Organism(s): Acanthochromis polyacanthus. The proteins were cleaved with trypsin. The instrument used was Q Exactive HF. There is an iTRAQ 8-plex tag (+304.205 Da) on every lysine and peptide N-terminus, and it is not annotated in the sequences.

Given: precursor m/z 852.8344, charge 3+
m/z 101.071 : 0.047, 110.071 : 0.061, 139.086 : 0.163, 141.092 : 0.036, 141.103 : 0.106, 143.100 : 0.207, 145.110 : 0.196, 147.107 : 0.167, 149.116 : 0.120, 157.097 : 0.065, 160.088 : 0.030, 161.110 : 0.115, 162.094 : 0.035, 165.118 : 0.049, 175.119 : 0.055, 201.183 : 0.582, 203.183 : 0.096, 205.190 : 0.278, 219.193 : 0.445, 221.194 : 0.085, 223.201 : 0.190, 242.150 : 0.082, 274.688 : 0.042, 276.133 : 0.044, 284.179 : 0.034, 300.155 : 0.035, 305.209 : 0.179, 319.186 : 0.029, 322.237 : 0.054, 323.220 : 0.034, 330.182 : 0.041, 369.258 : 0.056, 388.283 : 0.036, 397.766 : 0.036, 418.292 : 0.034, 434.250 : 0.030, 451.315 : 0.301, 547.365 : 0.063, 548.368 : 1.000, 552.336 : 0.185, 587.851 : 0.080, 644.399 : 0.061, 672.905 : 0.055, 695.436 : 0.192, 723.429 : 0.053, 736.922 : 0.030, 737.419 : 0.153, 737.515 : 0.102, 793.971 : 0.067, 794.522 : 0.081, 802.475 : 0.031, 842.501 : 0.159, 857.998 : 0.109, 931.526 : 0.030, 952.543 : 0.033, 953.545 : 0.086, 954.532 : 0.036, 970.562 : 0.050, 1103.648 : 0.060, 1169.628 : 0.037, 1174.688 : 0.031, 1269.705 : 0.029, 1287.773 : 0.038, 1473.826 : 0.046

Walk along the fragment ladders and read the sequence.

The 3+ precursor ion, m/z 852.8344, has neutral mass 2555.481 Da.

The y ladder begins at 19.018 (water plus a proton) and is read from the C-terminus:
y1 451.315: +432.297 = K(+304.21)
y2 548.368: +97.053 = P
y3 695.436: +147.068 = F
y4 842.501: +147.065 = F
y5 970.562: +128.061 = Q
y 1269.705: +299.143 = a gap (residues unknown)
Gap between the last y ion and the whole peptide (MH+): 1286.78 = a gap (residues unknown)

Reading the b ions from the N-terminus, with a proton (1.007) as the start:
b1 737.515: +736.508 = K(+304.21) with the terminal +304.21
b2 794.522: +57.007 = G
b 1103.648: +309.126 = a gap (residues unknown)
b 1174.688: +71.040 = A
b 1287.773: +113.085 = L/I
b 1473.826: +186.053 = tentatively A + D, or E + G, order unknown

Joining the ladders at b 1473.826 and y 970.562: 113.11 = L/I

From these steps alone: KG<gap 309.126>AL<gap 186.053>LQFFPK. L is written for L/I.

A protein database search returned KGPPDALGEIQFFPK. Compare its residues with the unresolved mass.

309.126 = PPD (calculated 309.132)
186.053 = GE (calculated 186.064)
Calculated mass 2555.488 Da; observed 2555.481 Da.

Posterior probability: 99%
What each peak is: {"immonium Q": 101.071, "internal IQ": 242.150, "y_2++": 274.688, "internal QF": 276.133, "internal DAL": 300.155, "intact tag": 305.209, "b_1++": 369.258, "b_2++": 397.766, "y_1": 451.315, "y_2": 548.368, "b_5++": 552.336, "b_6++": 587.851, "b_7++": 644.399, "b_8++": 672.905, "y_3": 695.436, "b_9++": 737.419, "b_1": 737.515, "b_10++": 793.971, "b_2": 794.522, "y_4": 842.501, "b_11++": 857.998, "b_12++": 931.526, "y_5-NH3": 953.545, "y_5": 970.562, "b_5": 1103.648, "b_6": 1174.688, "y_8": 1269.705, "b_7": 1287.773, "b_9": 1473.826}